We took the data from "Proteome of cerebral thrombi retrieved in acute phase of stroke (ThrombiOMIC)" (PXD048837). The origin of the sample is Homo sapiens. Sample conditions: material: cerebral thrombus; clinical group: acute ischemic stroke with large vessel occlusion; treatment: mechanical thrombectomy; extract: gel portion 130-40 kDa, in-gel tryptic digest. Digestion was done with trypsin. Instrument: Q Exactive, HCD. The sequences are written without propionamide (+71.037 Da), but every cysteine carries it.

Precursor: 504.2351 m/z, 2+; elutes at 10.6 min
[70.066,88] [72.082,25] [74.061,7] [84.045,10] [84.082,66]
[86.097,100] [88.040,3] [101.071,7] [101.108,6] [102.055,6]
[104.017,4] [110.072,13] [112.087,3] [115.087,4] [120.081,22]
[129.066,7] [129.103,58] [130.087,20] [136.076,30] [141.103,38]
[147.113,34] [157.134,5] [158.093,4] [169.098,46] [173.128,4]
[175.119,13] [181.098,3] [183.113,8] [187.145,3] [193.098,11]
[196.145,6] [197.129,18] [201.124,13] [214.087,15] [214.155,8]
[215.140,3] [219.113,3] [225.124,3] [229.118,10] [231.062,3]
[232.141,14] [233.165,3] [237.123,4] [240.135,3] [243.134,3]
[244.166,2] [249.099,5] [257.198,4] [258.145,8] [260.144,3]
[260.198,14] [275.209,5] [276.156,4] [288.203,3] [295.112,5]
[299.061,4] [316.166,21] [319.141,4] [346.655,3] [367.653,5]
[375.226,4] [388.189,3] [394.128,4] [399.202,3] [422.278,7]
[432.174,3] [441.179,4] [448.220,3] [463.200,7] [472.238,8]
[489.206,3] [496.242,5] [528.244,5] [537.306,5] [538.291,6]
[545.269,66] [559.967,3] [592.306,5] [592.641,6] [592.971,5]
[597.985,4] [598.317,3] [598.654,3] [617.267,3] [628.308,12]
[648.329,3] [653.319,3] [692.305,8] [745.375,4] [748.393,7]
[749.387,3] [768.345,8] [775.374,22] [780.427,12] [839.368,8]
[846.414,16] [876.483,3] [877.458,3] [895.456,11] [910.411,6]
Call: PAFM[Oxidation]PSEGR (secure, 99%)
Modifications: oxidation on M4; Share of listed intensity explained: 38%; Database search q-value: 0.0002; Species: Homo sapiens; Measured neutral mass: 1006.456 Da; Stretches of unproven order: S6-E7
Peak identities: y1 +R at 175.119 | y2 +G at 232.141 | y4 +SE at 448.220 | y5 +P at 545.269 | y6 +M[Oxidation] at 692.305 | y6++ at 346.655 | y7 +F at 839.368 | y8 +A at 910.411 | b2 +PA at 169.098 | b3 +F at 316.166 | b4 +M[Oxidation] at 463.200 | y1-NH3 at 158.093 | y5-NH3 at 528.244 | y6-CH4SO at 628.308 | y7-CH4SO at 775.374 | y8-CH4SO at 846.414 | b4-CH4SO at 399.202 | a2 at 141.103 | p-CH4SO++ at 472.238 | P immonium at 70.066 | E-H2O immonium at 84.045 | E immonium at 102.055 | R-NH3 immonium at 112.087 | F immonium at 120.081